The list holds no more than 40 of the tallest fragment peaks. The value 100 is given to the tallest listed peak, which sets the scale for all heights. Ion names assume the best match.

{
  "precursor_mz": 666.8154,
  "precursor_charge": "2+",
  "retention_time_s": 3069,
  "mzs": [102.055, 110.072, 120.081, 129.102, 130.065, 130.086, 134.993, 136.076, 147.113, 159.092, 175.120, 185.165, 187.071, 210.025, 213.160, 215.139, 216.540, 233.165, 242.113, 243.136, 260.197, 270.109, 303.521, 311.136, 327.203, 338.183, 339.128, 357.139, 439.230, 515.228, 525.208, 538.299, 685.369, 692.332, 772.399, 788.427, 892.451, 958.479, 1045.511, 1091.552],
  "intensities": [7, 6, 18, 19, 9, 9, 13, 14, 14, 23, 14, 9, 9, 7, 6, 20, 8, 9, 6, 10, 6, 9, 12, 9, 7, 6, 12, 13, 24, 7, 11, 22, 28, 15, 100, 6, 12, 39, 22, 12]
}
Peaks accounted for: y1 +R 175.120; y2 +Y 338.183; y3 +T 439.230; y4 +V 538.299; y5 +F 685.369; y6 +S 772.399; y7 +W 958.479; y8 +S 1045.511; b2 +EG 187.071; b3-H2O 270.109; b4-H2O 357.139; a1 102.055; imm(F) 120.081; imm(Y) 136.076; imm(W) 159.092
Sequence: EGTSWSFVTYR
Match probability: 0.99
Alternative assignments: nothing close
Modifications: none; Formula: C61H85N15O19; Explained intensity: 58%; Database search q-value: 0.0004; From protein: DEAD/DEAH box helicase (KB449_08100, A0ABT6TF54); Protein positions: 338-348; Measured neutral mass: 1331.616 Da; Order not fixed by the main ion series: E1-G2

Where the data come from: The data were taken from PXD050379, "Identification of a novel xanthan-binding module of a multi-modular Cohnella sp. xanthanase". The sample is from Cohnella sp. Conditions of this sample: strain: 56 VKM B-36720; genome: JAZDQE000000000; material: culture supernatant (secretome); extract: in-gel tryptic digest. Enzyme: trypsin. Measured on Q Exactive HF (HCD).